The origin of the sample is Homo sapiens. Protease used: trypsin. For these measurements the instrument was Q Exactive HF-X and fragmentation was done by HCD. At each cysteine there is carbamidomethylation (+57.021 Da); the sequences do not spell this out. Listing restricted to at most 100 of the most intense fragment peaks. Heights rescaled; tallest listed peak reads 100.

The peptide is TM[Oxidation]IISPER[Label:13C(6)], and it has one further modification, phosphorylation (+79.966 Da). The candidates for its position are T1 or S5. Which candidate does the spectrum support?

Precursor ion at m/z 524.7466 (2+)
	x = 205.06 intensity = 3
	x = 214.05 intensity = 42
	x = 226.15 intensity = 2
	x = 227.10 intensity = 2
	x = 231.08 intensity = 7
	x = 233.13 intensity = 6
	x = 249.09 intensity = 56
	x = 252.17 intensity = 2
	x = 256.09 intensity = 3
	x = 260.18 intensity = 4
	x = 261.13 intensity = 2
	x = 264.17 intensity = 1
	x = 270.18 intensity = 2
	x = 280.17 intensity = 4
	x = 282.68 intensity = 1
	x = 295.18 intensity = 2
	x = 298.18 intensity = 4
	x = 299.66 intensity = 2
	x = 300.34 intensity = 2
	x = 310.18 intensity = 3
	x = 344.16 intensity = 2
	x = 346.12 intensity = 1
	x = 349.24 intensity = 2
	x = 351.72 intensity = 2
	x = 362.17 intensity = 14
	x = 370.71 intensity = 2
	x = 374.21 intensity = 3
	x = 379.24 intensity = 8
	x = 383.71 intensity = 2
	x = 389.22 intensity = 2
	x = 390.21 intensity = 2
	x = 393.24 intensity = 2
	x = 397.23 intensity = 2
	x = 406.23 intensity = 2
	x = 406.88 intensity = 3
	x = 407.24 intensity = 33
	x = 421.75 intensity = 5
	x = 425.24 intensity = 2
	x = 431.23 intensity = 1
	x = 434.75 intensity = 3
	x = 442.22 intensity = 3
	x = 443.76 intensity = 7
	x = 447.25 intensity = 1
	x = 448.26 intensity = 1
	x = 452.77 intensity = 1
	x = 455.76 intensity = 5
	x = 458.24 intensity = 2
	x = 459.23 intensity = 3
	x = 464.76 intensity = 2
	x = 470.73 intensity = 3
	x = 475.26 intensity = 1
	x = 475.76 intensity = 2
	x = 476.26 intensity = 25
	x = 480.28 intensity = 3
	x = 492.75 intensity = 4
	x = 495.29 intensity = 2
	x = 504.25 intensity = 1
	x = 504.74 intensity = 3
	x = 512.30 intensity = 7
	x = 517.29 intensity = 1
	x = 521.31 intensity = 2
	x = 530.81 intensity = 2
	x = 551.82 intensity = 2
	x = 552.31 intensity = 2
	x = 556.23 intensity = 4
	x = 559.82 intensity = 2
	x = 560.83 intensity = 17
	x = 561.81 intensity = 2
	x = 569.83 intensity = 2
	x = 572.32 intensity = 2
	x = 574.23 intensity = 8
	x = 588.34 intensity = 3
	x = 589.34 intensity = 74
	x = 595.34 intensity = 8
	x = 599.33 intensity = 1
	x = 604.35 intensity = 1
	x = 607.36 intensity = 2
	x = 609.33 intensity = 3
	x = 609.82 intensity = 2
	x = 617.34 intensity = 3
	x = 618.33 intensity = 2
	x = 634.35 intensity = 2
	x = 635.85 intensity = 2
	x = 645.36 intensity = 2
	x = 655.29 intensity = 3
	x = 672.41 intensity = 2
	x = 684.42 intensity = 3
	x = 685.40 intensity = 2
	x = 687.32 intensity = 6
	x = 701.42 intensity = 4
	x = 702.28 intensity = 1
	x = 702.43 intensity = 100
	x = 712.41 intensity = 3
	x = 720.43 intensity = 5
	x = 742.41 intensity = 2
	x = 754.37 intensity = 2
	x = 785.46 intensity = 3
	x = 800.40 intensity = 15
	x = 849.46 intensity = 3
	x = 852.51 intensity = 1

The site is S5, and the peptide is written TM[Oxidation]IIS[Phospho]PER[Label:13C(6)]. S5 fits b2 at 249.09, b3 at 362.17 and y6 at 800.40; the alternative, T1, fails to.

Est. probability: 99%
Interpreted peaks:
int. PE	227.10
b2-H2O	231.08
int. M[Oxidation]I-CO	233.13
b2	249.09
int. M[Oxidation]I	261.13
y5-H3PO4^2	295.18
b3-CH4SO	298.18
y2	310.18
y5^2	344.16
y6-H3PO4^2	351.72
b3	362.17
y3-H2O	389.22
y3-NH3	390.21
y3	407.24
y7-H3PO4^2	425.24
b4	475.26
p-H3PO4^2	475.76
y4-H3PO4	476.26
p-CH4SO^2	492.75
y4-H2O	556.23
y4	574.23
y5-H3PO4	589.34
y5	687.32
y6-H3PO4	702.43
y6	800.40
y7-H3PO4	849.46